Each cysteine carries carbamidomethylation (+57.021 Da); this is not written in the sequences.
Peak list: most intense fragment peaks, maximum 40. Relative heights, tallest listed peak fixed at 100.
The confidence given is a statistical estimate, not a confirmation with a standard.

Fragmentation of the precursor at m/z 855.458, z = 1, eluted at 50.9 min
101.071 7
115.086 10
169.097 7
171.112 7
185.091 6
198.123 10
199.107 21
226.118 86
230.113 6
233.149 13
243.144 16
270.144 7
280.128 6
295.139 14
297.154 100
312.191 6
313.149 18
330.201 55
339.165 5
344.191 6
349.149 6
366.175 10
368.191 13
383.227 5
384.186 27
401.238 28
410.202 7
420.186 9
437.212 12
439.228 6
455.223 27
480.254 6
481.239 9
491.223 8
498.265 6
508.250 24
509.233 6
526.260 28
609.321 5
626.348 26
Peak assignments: 233.15 y2 +LT, 330.20 y3 +P, 401.24 y4 +A, 626.35 y7 +PGA, 230.11 b3 +ASA, 384.19 b5 +PG, 455.22 b6 +A, 526.26 b7 +A, 312.19 y3-H2O, 383.23 y4-H2O, 366.18 b5-H2O, 437.21 b6-H2O, 508.25 b7-H2O, 498.27 a7, 226.12 int APG, 297.15 int APGA, 313.15 int SAPG
Call: ASAPGAAPLT 80% or AASPQAPTL 10%

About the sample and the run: Recorded for this sample: organism: Homo sapiens infected with Mycobacterium bovis BCG; strain: THP-1; material: macrophage-like cells (PMA-differentiated); treatment: infection with BCG-GFP; extract: HLA class I-bound peptides (W6/32 immunoprecipitation); fraction: pooled even HPLC fractions. Proteolytic digestion was not part of the sample preparation. Acquisition instrument: Orbitrap Fusion Lumos.